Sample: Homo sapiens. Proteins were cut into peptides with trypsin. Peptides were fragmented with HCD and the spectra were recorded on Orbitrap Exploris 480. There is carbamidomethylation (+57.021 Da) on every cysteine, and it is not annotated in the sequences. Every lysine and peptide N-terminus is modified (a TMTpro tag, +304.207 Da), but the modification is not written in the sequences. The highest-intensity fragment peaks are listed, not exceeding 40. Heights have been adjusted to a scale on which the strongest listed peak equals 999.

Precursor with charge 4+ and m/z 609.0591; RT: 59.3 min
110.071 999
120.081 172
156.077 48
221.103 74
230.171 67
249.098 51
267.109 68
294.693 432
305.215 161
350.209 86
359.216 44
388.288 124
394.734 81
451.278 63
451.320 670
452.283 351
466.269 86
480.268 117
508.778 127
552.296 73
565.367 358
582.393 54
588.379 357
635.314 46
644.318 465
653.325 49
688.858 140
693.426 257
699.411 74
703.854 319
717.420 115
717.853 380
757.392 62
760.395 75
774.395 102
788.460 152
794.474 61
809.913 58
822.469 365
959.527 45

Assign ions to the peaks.
451.320	y1
588.379	y2
294.693	y2^2
717.420	y3
359.216	y3^2
788.460	y4
394.734	y4^2
451.278	y5^2
350.209	y6^3
452.283	b1
565.367	b2
693.426	b3
822.469	b4
959.527	b5
480.268	b5^2
508.778	b6^2
552.296	b7^2
699.411	y3-18
688.858	y10-98^2
757.392	y11-98^2
644.318	b9-98^2
717.853	b10-98^2
774.395	b11-98^2
809.913	b12-98^2
794.474	a4
249.098	internal EH-18
267.109	internal EH
110.071	imm(H)
120.081	imm(F)
305.215	whole tag

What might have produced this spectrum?
FLQEHGSDS(ph)FLAEHK
Match confidence: 95%

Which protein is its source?
Peptidyl-prolyl cis-trans isomerase FKBP3 (FKBP3, Q00688), residues 28 to 42.

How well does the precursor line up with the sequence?
The theoretical m/z is 609.0578, which gives an error of +2.1 ppm.